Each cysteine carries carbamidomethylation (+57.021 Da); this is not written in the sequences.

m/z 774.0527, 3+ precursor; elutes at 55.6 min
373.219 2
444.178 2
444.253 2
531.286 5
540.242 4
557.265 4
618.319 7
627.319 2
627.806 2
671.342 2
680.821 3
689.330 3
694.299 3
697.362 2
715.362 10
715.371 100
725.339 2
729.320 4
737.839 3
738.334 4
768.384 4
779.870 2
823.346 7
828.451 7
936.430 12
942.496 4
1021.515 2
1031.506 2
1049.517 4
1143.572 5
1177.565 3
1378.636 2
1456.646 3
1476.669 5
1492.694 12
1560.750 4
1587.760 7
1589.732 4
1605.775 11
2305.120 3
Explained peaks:
* 373.219 = y3
* 444.253 = y4
* 531.286 = y5
* 618.319 = y6
* 715.371 = y7
* 828.451 = y8
* 942.496 = y9
* 1143.572 = y11
* 694.299 = b6
* 823.346 = b7
* 936.430 = b8
* 1049.517 = b9
* 1177.565 = b10
* 1378.636 = b12
* 1492.694 = b13
* 1605.775 = b14
* 697.362 = y7-H2O
* 627.319 = y12-H2O++
* 627.806 = y12-NH3++
* 1031.506 = b9-H2O
* 680.821 = b12-H2O++
* 737.839 = b13-H2O++
* 738.334 = b13-NH3++
* 1587.760 = b14-H2O
* 1021.515 = a9
* 768.384 = precursor-NH3+++
Putative peptide: GKSEYEEILQSNNLPSSATPR
Match confidence: very strong
Calculated monoisotopic mass: 2319.1343 Da | Precursor error: +0.9 ppm | Intensity explained: 80% | Cleavages seen: 12 of 20 | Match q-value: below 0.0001 | Order not shown by the fragments: G1-E6, S11-N12, T19-R21

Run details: Cleavage enzyme: trypsin. Run on timsTOF Pro.